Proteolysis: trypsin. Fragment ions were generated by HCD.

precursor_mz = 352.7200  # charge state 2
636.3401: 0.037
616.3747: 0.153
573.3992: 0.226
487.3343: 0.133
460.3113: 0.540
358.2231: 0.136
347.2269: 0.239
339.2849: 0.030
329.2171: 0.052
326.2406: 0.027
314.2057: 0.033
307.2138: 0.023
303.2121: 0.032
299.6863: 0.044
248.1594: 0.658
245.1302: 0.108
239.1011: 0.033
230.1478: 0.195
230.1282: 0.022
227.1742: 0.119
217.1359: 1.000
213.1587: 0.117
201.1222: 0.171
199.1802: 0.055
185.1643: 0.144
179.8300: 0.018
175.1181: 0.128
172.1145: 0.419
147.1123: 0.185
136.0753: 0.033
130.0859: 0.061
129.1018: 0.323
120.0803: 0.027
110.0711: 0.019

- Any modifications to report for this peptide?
  No, none.

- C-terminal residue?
  K, lysine.

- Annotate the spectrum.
  147.1123 y1, 248.1594 y2, 347.2269 y3, 460.3113 y4, 573.3992 y5, 245.1302 b2, 129.1018 y1-H2O, 130.0859 y1-NH3, 230.1478 y2-H2O, 329.2171 y3-H2O, 217.1359 a2, 185.1643 int(LV-CO), 199.1802 int(LL-CO), 201.1222 int(VT), 213.1587 int(LV), 227.1742 int(LL), 314.2057 int(LVT), 326.2406 int(LLV)

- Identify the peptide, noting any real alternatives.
  1) MLLVTK | 99%

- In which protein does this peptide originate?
  Ethanolamine-phosphate cytidylyltransferase (PCYT2, Q99447), residues 153 to 158.

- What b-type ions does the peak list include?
  b2.